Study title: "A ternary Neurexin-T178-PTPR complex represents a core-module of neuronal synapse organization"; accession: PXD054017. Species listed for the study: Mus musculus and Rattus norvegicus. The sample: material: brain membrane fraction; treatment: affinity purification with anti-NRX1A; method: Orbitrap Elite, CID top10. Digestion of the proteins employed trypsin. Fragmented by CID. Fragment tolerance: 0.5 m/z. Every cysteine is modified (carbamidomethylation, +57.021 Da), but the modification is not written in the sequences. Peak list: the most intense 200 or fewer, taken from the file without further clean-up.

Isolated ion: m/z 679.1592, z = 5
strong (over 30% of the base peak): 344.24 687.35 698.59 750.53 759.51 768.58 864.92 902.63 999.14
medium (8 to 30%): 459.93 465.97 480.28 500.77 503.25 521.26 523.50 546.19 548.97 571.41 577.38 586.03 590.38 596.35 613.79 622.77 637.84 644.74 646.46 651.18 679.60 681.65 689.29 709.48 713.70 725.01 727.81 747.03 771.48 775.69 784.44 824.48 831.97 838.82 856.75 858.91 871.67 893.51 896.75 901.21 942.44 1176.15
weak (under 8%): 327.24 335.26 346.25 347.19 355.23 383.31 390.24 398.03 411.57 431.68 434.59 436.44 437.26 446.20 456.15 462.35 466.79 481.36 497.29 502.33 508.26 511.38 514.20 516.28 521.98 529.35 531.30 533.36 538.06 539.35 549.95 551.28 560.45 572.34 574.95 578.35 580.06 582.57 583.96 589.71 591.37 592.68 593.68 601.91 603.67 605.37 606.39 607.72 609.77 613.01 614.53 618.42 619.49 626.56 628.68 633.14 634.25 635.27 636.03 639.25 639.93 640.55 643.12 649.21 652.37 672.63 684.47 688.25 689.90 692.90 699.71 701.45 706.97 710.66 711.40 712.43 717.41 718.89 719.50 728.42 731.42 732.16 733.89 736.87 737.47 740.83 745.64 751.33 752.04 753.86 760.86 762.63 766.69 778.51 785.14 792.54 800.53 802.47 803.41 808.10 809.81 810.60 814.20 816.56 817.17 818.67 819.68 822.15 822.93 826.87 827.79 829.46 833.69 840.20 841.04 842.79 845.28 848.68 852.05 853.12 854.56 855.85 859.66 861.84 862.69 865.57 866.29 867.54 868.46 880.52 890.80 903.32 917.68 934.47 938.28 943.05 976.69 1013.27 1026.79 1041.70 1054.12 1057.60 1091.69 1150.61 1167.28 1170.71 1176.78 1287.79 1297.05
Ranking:
* RLNNLSPASHLASSSPPPGLPSGLPSGLPSGSPSR (0.99)
Modifications: none | Error: -1.4 ppm | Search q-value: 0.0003 | Neutral mass: 3390.760 Da | Residues whose order the peaks leave open: R1-A12, P18-G19, P21-G23, P25-G27, S32-R35
Peak labels: 344.24: y7(2+), 446.20: y4, 480.28: b4-H2O, 481.36: b4-H2O 13C, 503.25: y5, 521.26: y11(2+), 590.38: y6, 591.37: y6 13C, 637.84: b12(2+), 681.65: b13(2+), 687.35: y7, 688.25: y7 13C, 698.59: b6 or y15(2+), 725.01: b14(2+), 747.03: b23(3+), 768.58: b15(2+), 831.97: y18(2+), 864.92: b27(3+), 902.63: b28(3+), 942.44: b19(2+), 999.14: b20(2+), 1176.15: b24(2+)